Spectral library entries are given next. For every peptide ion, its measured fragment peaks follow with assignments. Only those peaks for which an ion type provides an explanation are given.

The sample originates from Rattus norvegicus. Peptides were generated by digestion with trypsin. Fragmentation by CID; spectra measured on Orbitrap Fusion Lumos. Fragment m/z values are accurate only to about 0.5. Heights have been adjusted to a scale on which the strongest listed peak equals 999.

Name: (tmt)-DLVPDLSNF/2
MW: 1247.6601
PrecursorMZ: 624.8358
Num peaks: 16
280.2 60 y2
350.1 39 y3-NH3
367.2 79 y3
480.2 26 y4
557.3 999 b3
616.0 453 precursor-H2O²⁺
674.3 30 y6-H2O
675.2 95 y6-NH3
692.3 698 y6
693.2 34 y6 M+1
769.4 104 b5
882.5 299 b6
951.5 25 b7-H2O
969.5 197 b7
970.5 11 b7 M+1
1083.6 36 b8
Probability: 99%